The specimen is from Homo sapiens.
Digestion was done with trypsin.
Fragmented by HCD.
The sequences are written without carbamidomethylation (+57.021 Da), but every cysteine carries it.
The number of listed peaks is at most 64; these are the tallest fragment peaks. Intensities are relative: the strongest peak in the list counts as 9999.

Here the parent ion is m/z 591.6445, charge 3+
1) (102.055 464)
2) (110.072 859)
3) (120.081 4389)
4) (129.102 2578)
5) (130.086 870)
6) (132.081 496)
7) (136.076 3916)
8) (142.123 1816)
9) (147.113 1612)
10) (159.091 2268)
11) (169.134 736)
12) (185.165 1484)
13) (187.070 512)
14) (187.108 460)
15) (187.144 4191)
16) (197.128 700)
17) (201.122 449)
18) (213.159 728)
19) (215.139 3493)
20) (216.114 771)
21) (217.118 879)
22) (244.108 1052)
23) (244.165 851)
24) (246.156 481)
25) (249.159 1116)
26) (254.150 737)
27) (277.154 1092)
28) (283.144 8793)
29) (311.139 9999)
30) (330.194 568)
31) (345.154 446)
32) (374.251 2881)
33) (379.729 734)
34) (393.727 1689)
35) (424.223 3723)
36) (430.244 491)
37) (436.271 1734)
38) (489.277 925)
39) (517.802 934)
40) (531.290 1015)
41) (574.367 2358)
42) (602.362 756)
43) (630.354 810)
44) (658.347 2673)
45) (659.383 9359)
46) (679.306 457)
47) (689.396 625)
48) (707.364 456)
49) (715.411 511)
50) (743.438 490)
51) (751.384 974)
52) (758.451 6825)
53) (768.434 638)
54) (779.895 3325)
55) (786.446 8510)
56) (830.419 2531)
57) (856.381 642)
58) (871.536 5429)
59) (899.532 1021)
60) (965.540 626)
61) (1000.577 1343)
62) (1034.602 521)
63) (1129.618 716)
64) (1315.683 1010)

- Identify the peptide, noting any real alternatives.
  #1 ITGWGEETLPDGRTLK, confident, 99%

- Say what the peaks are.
  E immonium (102.055), y1-18 (129.102), y1-17 (130.086), y1 (147.113), W immonium (159.091), a2 (187.144), b2-18 (197.128), b2 (215.139), a3 (244.165), b3-18 (254.150), int(TGW) (345.154), y7(2+) (393.727), y5 (574.367), y12(2+) (658.347), y6 (689.396), y13(2+) (751.384), y7-18 (768.434), y14(2+) (779.895), y7 (786.446), y15(2+) (830.419), b8-18 (856.381), y8 (899.532), y9 (1000.577), y10 (1129.618), y12 (1315.683)

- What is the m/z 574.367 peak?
  The peak at m/z 574.367 is the ion y5, which here means the last 5 residues (GRTLK), charge 1+.

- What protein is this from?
  Tubulointerstitial nephritis antigen-like (TINAGL1, Q9GZM7), residues 404 to 419.